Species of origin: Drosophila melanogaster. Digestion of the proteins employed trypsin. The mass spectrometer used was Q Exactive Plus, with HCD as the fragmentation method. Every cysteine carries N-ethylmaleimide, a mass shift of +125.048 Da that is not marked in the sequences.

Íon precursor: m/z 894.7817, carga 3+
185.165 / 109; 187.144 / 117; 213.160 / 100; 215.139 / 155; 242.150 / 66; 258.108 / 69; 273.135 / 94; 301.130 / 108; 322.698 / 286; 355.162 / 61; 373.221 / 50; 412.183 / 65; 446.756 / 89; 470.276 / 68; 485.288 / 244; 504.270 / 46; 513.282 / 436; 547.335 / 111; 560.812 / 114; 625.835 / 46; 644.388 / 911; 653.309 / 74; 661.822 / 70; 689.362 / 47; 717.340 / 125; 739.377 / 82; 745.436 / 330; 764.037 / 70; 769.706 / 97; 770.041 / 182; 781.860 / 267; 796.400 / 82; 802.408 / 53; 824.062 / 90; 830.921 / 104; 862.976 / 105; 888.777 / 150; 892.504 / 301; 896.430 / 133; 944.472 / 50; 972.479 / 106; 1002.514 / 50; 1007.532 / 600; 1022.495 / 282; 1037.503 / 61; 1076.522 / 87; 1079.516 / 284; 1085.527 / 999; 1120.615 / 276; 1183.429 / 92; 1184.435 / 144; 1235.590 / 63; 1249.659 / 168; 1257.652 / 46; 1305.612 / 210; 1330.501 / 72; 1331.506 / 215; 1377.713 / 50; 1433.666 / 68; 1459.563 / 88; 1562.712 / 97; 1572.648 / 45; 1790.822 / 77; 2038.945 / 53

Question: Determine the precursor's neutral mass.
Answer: The expression (m/z − 1.00728) × 3 evaluates to 2681.323 Da.

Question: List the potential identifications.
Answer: VIYHPEGPEGPEQELDFTPPFKR
Confidence: near certain, 99%
Not ruled out: nothing close

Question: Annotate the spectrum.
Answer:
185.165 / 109 a2; 187.144 / 117 unknown; 213.160 / 100 b2; 215.139 / 155 unknown; 242.150 / 66 unknown; 258.108 / 69 int EQ; 273.135 / 94 int YH-CO; 301.130 / 108 int YH; 322.698 / 286 y5²⁺; 355.162 / 61 int PEQ; 373.221 / 50 y6²⁺; 412.183 / 65 int GPEQ; 446.756 / 89 y7²⁺; 470.276 / 68 int PPFK; 485.288 / 244 a4; 504.270 / 46 y8²⁺; 513.282 / 436 b4; 547.335 / 111 y4; 560.812 / 114 y9²⁺; 625.835 / 46 unknown; 644.388 / 911 y5; 653.309 / 74 b12²⁺; 661.822 / 70 unknown; 689.362 / 47 y11²⁺; 717.340 / 125 b13²⁺; 739.377 / 82 b6; 745.436 / 330 y6; 764.037 / 70 unknown; 769.706 / 97 y20³⁺; 770.041 / 182 y20³⁺ iso1; 781.860 / 267 b14²⁺; 796.400 / 82 b7; 802.408 / 53 y13²⁺; 824.062 / 90 y21³⁺; 830.921 / 104 y14²⁺; 862.976 / 105 unknown; 888.777 / 150 parent-H2O³⁺; 892.504 / 301 y7; 896.430 / 133 unknown; 944.472 / 50 unknown; 972.479 / 106 y17²⁺; 1002.514 / 50 unknown; 1007.532 / 600 y8; 1022.495 / 282 b9; 1037.503 / 61 unknown; 1076.522 / 87 y19-H2O²⁺; 1079.516 / 284 b10; 1085.527 / 999 y19²⁺; 1120.615 / 276 y9; 1183.429 / 92 unknown; 1184.435 / 144 unknown; 1235.590 / 63 y21²⁺; 1249.659 / 168 y10; 1257.652 / 46 unknown; 1305.612 / 210 b12; 1330.501 / 72 unknown; 1331.506 / 215 unknown; 1377.713 / 50 y11; 1433.666 / 68 b13; 1459.563 / 88 unknown; 1562.712 / 97 b14; 1572.648 / 45 unknown; 1790.822 / 77 b16; 2038.945 / 53 b18